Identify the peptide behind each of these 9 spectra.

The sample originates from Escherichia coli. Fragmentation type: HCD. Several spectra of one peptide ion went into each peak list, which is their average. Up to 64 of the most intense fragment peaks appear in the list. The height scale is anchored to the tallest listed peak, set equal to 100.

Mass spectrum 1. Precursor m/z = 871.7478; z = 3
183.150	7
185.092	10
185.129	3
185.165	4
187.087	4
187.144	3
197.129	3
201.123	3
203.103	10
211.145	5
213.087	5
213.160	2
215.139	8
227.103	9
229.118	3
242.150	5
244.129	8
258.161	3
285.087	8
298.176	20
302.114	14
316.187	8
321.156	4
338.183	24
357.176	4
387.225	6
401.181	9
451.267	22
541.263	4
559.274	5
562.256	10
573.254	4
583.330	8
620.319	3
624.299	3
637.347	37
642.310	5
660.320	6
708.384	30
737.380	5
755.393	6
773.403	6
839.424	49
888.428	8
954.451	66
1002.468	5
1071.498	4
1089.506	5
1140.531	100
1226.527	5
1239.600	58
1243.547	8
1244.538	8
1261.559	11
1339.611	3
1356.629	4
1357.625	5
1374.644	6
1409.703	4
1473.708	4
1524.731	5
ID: TTLAGDTLDNSN[+0.9840]GIVWDMAWLYR
Estimated confidence: 99%
Runners-up: none close
Bonds covered: 19 of 22
Peaks accounted for:
ion	m/z
y8	1140.53
y7	954.45
y9	1239.60
y6	839.42
y4	637.35
y5	708.38
y2	338.18
y3	451.27
b3-H2O	298.18
internal WD	302.11
b13	1261.56
b2-H2O	185.09
b2	203.10
y8-NH3(2+)	562.26
internal VWD	401.18
b9	888.43
b13-NH3	1244.54
b13-H2O	1243.55
b3	316.19
internal TL	215.14
b7	660.32
b14	1374.64
b4	387.23
b8-H2O	755.39
b8	773.40
b11	1089.51
b6	559.27
y12	1524.73
internal LAG	242.15
b7-H2O	642.31
b14-NH3	1357.63
b10	1002.47
b14-H2O	1356.63
y2-NH3	321.16
y11	1409.70
internal LAGD	357.18
b11-H2O	1071.50
b6-H2O	541.26
internal IV-CO	185.17
b15	1473.71
internal TL-H2O	197.13
internal LD-CO	201.12
internal LD	229.12
internal TL-CO	187.14
internal LA	185.13
internal IV	213.16

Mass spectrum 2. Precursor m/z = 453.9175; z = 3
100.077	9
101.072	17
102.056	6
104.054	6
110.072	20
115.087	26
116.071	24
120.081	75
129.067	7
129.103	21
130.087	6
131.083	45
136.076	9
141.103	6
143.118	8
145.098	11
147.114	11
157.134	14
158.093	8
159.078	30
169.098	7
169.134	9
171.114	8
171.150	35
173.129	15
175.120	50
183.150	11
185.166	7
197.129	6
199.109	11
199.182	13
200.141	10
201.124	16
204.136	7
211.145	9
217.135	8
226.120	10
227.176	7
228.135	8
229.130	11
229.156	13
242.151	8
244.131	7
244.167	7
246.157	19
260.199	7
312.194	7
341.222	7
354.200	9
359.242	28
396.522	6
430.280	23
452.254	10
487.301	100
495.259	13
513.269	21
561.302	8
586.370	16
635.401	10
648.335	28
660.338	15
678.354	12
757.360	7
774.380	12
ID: TPLSNFNVGAIAR
Estimated confidence: 99%
Runners-up: none close
Bonds covered: 10 of 12
Peaks accounted for:
ion	m/z
y5	487.30
Imm-F	120.08
y1	175.12
y3	359.24
y4	430.28
b5	513.27
y2	246.16
internal GA-CO	101.07
internal LS	201.12
y6	586.37
internal LS-CO	173.13
b6	660.34
b5-H2O	495.26
b7	774.38
b2	199.11
internal PL-CO	183.15
y2-NH3	229.13
internal PL	211.15
internal VGA	228.14
a2	171.11
y1-NH3	158.09
internal GAI	242.15
internal VGAI	341.22
b7-NH3	757.36
b3	312.19
internal GA	129.07

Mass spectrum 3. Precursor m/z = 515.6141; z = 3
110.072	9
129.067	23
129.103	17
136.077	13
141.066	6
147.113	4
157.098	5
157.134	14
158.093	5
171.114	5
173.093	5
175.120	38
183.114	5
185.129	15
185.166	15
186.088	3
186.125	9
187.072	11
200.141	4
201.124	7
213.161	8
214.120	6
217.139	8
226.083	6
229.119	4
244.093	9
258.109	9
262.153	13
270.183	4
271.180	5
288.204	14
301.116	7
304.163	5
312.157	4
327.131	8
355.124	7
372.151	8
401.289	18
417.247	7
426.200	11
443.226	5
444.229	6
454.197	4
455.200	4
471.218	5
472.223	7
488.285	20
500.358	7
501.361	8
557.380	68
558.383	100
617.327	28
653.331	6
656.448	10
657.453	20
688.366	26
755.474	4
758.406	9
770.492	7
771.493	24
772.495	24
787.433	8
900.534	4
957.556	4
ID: TKNATLEVAEALER
Estimated confidence: 99%
Runners-up: none close
Bonds covered: 7 of 13
Peaks accounted for:
ion	m/z
y1	175.12
y5	617.33
y6	688.37
y4	488.29
b7	758.41
y7	787.43
y3	417.25
y2	304.16
y1-NH3	158.09

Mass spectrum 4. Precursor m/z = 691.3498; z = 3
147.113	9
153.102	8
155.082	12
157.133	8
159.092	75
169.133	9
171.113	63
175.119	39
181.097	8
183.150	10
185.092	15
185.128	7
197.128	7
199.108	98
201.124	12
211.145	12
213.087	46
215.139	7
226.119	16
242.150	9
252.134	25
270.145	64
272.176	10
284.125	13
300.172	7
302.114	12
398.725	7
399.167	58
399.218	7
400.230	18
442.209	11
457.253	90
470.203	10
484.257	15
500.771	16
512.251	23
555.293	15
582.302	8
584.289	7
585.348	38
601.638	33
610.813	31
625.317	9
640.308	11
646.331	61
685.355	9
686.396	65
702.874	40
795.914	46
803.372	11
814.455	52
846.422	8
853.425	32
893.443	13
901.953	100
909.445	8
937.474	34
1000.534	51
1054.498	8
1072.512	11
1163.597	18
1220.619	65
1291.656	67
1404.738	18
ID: TPAPDWLAGYWQTKGPQR
Estimated confidence: 99%
Runners-up: none close
Bonds covered: 15 of 17
Peaks accounted for:
ion	m/z
y15(2+)	901.95
b2	199.11
y4	457.25
Imm-W	159.09
y11	1291.66
y6	686.40
y10	1220.62
b3	270.15
a2	171.11
y11(2+)	646.33
internal PDW	399.17
y7	814.46
y8	1000.53
y13(2+)	795.91
internal PD	213.09
y12(2+)	702.87
y1	175.12
y5	585.35
y16(2+)	937.47
y15(3+)	601.64
y14(2+)	853.43
y10(2+)	610.81
b3-H2O	252.13
internal PDWL	512.25
y12	1404.74
y3	400.23
y9	1163.60
internal PQ	226.12
y8(2+)	500.77
internal PD-CO	185.09
y15-NH3(2+)	893.44
internal APD	284.13
internal GP	155.08
internal DW	302.11
b10	1072.51
internal PDWLAG	640.31
internal APDW	470.20
internal WL-CO	272.18
a3	242.15
y16(3+)	625.32
y9(2+)	582.30
b9	909.45
b2-H2O	181.10
internal LA-CO	157.13
b10-H2O	1054.50
y7-NH3(2+)	399.22
internal LA	185.13
internal WL	300.17
y7-H2O(2+)	398.73

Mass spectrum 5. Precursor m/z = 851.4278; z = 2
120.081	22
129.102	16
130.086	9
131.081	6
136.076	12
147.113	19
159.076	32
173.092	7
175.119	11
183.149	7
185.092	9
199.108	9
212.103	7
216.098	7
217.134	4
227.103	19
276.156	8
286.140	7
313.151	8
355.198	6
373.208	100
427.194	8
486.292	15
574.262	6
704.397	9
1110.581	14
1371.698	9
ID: TGATGGFGSYVAFIPEK
Estimated confidence: 99%
Runners-up: none close
Bonds covered: 8 of 16
Peaks accounted for:
ion	m/z
y3	373.21
b2	159.08
Imm-F	120.08
internal PE	227.10
y1	147.11
y1-H2O	129.10
y4	486.29
y10	1110.58
Imm-Y	136.08
internal PE-CO	199.11
y13	1371.70
y1-NH3	130.09
y6	704.40
b6-H2O	427.19
b4-H2O	313.15
y2	276.16
b3-H2O	212.10
internal TGG	216.10
internal AT	173.09
a2	131.08
y3-H2O	355.20
b7-H2O	574.26

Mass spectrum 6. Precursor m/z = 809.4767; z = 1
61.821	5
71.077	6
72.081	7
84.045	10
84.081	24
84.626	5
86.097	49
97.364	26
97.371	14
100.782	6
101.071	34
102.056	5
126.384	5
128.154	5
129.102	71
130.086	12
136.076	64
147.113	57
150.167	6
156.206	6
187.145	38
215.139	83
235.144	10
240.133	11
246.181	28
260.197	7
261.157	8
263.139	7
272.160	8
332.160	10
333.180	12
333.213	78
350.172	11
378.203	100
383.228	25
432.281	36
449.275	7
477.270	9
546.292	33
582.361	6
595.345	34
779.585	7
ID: TLYVSVK
Estimated confidence: 99%
Runners-up: none close
Bonds covered: 5 of 6
Peaks accounted for:
ion	m/z
b3	378.20
b2	215.14
y3	333.21
y1-H2O	129.10
Imm-Y	136.08
y1	147.11
Imm-L/I	86.10
a2	187.15
y4	432.28
y5	595.35
b5-H2O	546.29
y2	246.18
Imm-K-NH3	84.08
internal YVS	350.17
internal YV-CO	235.14
internal YVS-H2O	332.16
b4	477.27
Imm-V	72.08
internal YV	263.14
a4	449.28

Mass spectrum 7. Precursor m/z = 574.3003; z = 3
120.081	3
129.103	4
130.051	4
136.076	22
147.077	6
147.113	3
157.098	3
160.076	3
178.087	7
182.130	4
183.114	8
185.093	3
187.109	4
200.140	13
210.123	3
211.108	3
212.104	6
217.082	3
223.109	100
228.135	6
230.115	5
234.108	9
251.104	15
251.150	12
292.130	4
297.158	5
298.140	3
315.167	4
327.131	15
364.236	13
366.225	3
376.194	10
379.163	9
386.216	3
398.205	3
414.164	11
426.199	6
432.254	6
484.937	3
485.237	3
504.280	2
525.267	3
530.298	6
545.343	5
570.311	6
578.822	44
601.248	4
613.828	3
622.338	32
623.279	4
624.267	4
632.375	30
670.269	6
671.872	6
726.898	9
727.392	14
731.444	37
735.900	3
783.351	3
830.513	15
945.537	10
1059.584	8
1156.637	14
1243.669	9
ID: SYQVSPNDVVSIREK
Estimated confidence: 99%
Runners-up: none close
Bonds covered: 12 of 14
Peaks accounted for:
ion	m/z
a2	223.11
y10(2+)	578.82
y6	731.44
y11(2+)	622.34
y5	632.38
Imm-Y	136.08
y7	830.51
b2	251.10
internal PND	327.13
y13-NH3(2+)	727.39
y10	1156.64
internal QV-CO	200.14
internal SPND	414.16
y8	945.54
y13-H2O(2+)	726.90
b3	379.16
y11	1243.67
y9	1059.58
y12(2+)	671.87
internal QV	228.14
internal PNDV	426.20
y10-NH3(2+)	570.31
y3	432.25
internal PN	212.10
y9(2+)	530.30
y4	545.34
internal QVS-H2O	297.16
y1-H2O	129.10
internal YQ	292.13
internal VS	187.11
internal QVS	315.17
internal SP-CO	157.10
y13(2+)	735.90
internal SP	185.09
internal VSPN	398.21
y1	147.11
y6(2+)	366.23
y11-NH3(2+)	613.83
internal PNDVV	525.27

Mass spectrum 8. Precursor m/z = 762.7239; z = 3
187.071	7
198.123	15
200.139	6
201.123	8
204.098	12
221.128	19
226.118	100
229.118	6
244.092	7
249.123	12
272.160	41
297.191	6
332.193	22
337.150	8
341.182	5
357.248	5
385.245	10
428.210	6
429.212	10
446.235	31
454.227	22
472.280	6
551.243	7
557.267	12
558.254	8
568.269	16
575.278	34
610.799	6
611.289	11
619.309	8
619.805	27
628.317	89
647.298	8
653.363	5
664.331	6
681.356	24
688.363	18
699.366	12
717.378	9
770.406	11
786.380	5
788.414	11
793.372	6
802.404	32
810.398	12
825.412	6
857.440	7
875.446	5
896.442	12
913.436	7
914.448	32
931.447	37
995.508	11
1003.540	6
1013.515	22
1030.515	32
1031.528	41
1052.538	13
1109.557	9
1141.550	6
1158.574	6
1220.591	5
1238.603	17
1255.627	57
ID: TGLLSSSAASGVPQVENLENKGQ
Estimated confidence: 99%
Runners-up: none close
Bonds covered: 16 of 22
Peaks accounted for:
ion	m/z
internal PQ	226.12
y11(2+)	628.32
y11	1255.63
b12	1031.53
b3	272.16
y8	931.45
y5	575.28
y9	1030.52
y7	802.40
b11-H2O	914.45
y4	446.24
y11-NH3(2+)	619.81
internal PQVENL	681.36
internal PQVE	454.23
y3	332.19
y6	688.36
internal PQVEN	568.27
internal PQ-CO	198.12
y2	204.10
b8-H2O	699.37
y5-H2O	557.27
b9	788.41
b9-H2O	770.41
y4-NH3	429.21
b4	385.25
b8	717.38
y11-H2O(2+)	619.31
y5-NH3	558.25
internal LS	201.12
y2-NH3	187.07
y8-H2O	913.44
internal EN	244.09
b10-H2O	857.44
a12	1003.54
internal VE	229.12
y10	1158.57
y10-NH3	1141.55
b5	472.28
internal SGVP	341.18
b10	875.45
a4	357.25

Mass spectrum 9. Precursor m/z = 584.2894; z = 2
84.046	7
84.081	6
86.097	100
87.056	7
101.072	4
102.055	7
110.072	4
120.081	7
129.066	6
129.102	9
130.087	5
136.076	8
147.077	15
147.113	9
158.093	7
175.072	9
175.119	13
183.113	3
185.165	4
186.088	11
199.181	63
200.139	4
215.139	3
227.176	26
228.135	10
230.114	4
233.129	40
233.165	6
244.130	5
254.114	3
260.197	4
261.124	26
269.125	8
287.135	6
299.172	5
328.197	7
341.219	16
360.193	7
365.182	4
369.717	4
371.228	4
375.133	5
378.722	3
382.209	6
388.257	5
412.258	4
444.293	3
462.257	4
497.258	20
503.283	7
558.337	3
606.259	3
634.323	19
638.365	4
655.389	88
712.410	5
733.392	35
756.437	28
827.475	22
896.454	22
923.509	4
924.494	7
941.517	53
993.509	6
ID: SSPYVMDQLK
Estimated confidence: 99%
Runners-up: none close
Bonds covered: 8 of 9
Peaks accounted for:
ion	m/z
Imm-L/I	86.10
y6	733.39
y7	896.45
y8(2+)	497.26
y5	634.32
a2	147.08
y1-H2O	129.10
y1	147.11
b2	175.07
Imm-Y	136.08
internal PYV	360.19
y4	503.28
Imm-Q-NH3	84.05
y8	993.51
Imm-K-NH3	84.08
internal MDQ	375.13
a3	244.13
y3	388.26
y1-NH3	130.09
Imm-Q	101.07
y2	260.20
y3-NH3	371.23
internal PYVMD	606.26
b3-H2O	254.11